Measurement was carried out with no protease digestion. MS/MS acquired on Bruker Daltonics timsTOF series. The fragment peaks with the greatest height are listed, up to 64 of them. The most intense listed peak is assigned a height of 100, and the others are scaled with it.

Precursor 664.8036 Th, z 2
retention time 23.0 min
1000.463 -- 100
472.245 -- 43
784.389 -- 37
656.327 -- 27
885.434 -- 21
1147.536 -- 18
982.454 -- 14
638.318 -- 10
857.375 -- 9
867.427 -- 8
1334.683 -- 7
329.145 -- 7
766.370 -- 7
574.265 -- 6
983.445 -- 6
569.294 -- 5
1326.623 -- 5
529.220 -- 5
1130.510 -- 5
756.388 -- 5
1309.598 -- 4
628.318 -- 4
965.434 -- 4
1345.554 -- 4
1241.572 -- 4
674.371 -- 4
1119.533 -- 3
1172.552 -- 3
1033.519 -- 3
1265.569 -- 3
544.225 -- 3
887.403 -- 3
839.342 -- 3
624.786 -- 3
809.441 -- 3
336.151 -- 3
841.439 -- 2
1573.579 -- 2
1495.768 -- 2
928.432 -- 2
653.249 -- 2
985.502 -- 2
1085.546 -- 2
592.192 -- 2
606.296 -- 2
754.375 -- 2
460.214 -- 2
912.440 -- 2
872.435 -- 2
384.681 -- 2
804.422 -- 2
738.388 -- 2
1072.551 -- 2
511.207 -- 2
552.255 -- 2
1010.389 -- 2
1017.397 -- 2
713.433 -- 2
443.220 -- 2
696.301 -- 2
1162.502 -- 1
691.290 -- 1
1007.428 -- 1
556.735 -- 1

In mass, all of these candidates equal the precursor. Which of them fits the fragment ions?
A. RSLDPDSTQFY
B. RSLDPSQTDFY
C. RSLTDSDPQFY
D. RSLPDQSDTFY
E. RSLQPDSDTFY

RSLDPSQTDFY, listed as B.

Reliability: secure, 99%
Annotation:
ion	m/z
y2 +FY	329.145
y7	857.375
b4	472.245
b5 +P	569.294
b6 +S	656.327
b7 +Q	784.389
b8 +T	885.434
b8++	443.220
b9 +D	1000.463
b10 +F	1147.536
b10++	574.265
y7-H2O	839.342
b6-H2O	638.318
b7-H2O	766.370
b8-H2O	867.427
b9-H2O	982.454
b9-NH3	983.445
b10-NH3	1130.510
a7	756.388
a10	1119.533
int. PSQTD	529.220